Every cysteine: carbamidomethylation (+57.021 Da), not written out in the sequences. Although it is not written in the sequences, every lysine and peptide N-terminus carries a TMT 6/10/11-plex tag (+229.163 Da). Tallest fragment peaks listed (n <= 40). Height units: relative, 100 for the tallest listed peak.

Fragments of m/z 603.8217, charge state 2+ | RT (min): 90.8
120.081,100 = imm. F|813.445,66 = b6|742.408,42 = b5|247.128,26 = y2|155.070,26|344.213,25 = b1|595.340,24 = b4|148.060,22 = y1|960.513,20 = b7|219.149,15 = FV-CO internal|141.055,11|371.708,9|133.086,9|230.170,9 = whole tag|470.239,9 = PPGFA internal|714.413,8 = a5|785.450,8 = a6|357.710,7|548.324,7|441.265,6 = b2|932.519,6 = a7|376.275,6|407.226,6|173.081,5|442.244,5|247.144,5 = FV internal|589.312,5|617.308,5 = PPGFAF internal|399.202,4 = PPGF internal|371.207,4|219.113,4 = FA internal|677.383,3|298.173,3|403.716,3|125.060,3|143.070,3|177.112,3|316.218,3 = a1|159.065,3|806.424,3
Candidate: NPPGFAFVE 99%
Mods: only the fixed ones
Chemical formula: C55[13C]4H84N11[15N]O15
Calculated mass: 1205.6284 Da
Error: +0.4 ppm
Intensity explained: 77%
Bonds covered: 7 of 8
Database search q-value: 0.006
Observed mass: 1205.629 Da
Termini: one end was not made by the enzyme
Stretches of unproven order: P3-G4

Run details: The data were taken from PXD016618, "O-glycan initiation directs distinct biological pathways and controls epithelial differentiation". Sample: Homo sapiens. Sample details: run type: fraction series; strain: HaCaT; material: keratinocyte cell line; extract: Jacalin lectin enriched desialylated O-glycopeptides; method: TMT10plex, Orbitrap Fusion, HCD/ETD; mixed conditions: wild type, GALNT1 knockout, GALNT2 knockout, GALNT3 knockout (three clones each); fraction: high pH fraction 4. Proteolytic enzyme: trypsin.